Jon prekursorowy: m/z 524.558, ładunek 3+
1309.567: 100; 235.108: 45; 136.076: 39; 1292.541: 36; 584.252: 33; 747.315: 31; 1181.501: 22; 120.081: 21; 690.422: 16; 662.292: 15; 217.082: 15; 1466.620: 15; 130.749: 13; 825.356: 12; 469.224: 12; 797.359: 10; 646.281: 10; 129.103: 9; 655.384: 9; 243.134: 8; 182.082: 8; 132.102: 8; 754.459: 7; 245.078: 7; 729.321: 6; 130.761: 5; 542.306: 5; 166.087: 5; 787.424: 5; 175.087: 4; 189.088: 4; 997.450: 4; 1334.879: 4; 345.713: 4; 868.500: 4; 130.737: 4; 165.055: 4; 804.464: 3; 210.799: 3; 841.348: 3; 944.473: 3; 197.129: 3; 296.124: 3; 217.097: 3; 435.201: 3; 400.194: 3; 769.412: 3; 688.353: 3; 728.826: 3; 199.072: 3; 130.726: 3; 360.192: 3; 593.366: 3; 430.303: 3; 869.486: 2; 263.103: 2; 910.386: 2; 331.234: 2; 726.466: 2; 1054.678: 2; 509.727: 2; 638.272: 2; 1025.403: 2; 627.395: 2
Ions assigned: y1 (182.082); y3 (469.224); y4 (584.252); y5 (747.315); y6 (910.386); y7 (1025.403); y8 (1181.501); y9 (1309.567); y10 2+ (728.826); b2 (263.103); b5 (662.292); b6 (825.356); y9-NH3 (1292.541); y9-H2O 2+ (646.281); a2 (235.108); a6 (797.359); int QRD (400.194); int RDY (435.201); imm F (120.081); imm Y (136.076)
Proposed peptide: DFQRDYYDRMY - very strong, 99%
PTMs: none
Formula: C70H94N18O22S
Calculated mass: 1570.6511 Da
Matched intensity: 65%
Bonds covered: 9 of 10
Source protein: Heterogeneous nuclear ribonucleoproteins C1/C2 (HNRNPC, P07910)
Position in protein: 127-137
Species: Homo sapiens
Stretches of unproven order: R9-M10
Apparently also in the isolation window: DENPYVAKL [z=2] - y1 (132.102); b2 (245.078); y3 (331.234); y4 (430.303); y5 (593.366); y6 (690.422); y7 (804.464)

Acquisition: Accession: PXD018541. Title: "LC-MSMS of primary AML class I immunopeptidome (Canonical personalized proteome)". The sample was taken from Homo sapiens. No protease digestion was performed before the peptides were measured. Instrument used: Q Exactive HF.